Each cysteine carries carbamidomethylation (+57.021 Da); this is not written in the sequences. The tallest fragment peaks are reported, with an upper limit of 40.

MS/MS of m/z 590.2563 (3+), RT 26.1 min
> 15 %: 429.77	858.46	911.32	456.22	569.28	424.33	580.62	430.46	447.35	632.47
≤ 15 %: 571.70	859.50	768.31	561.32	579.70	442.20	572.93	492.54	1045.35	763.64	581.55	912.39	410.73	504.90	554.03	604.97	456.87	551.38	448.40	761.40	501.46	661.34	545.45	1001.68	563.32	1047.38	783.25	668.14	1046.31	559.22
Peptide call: DKCM[Oxidation]GCE[Methyl]PEAIDVSK
Match confidence: 85%
Runners-up: something unlisted, 15%
Modified residues: oxidation on M4 and methylation on E7; Chemical formula: C70H117N19O28S3; Matched intensity: 65%; Neutral mass: 1767.747 Da
Ions assigned:
y8 2+	429.77
b7-H2O 2+	447.35
b7 2+	456.22
y9 2+	501.46
b8 2+	504.90
y5	561.32
b9 2+	569.28
b10 2+	604.97
y6	632.47
b11 2+	661.34
y7	761.40
y13 2+	763.64
b6	768.31
y8	858.46
y8 isotope	859.50
b7	911.32
b7 isotope	912.39

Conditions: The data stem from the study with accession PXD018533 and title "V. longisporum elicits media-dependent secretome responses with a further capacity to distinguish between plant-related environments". Origin (species): Verticillium longisporum. Recorded for this sample: strain: Vl43; material: culture supernatant (exoproteome); medium: simulated xylem medium; time: 4 days in test medium after 4 days pre-culture. Protease used: trypsin. Setup: LTQ Orbitrap Velos, CID. Fragment tolerance: 0.5 m/z.